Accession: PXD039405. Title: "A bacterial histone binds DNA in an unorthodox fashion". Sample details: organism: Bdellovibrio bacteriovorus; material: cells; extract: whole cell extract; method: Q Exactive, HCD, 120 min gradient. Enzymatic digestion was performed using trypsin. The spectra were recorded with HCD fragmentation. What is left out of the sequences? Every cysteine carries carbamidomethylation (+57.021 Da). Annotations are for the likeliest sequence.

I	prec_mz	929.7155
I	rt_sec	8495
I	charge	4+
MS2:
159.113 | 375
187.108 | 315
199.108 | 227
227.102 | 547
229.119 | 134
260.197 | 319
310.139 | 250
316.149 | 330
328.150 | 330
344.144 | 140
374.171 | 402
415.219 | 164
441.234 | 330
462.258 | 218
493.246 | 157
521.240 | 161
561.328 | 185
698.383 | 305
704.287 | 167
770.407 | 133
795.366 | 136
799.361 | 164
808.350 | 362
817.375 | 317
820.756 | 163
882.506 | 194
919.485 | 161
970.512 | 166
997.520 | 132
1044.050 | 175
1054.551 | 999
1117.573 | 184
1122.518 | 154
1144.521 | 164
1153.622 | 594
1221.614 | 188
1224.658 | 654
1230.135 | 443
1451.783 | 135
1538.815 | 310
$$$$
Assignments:
- a_2, 159.113
- b_2, 187.108
- internal PT, 199.108
- internal PE, 227.102
- internal VE, 229.119
- y_2, 260.197
- internal PTE-H2O, 310.139
- b_3, 316.149
- internal PTE, 328.150
- internal PEF, 374.171
- b_4, 415.219
- internal LPTE, 441.234
- y_4, 462.258
- internal PEFF, 521.240
- y_5, 561.328
- y_6, 698.383
- b_6, 704.287
- b_7-H2O, 799.361
- b_7, 817.375
- y_8, 882.506
- y_18 2+, 919.485
- y_10, 1054.551
- b_10, 1144.521
- y_11, 1153.622
- y_23-NH3 2+, 1221.614
- y_12, 1224.658
- y_23 2+, 1230.135
- y_14, 1451.783
- y_15, 1538.815
Sequence: SVEVECLPTEIPEFFTADISNLAVGDALHVSDIK, 99%
Monoisotopic mass: 3714.8339 Da | Bonds covered: 18 of 33 | Protein match: Large ribosomal subunit protein bL25 (rplY, Q6MJR4) | Residues: 130-163 | Precursor neutral mass: 3714.833 Da | Order not fixed by the main ion series: S1-V2, E5-C6, P8-E10, P12-T16, A17-I19, N21-L22, G25-D26, A27-L28, S31-D32, I33-K34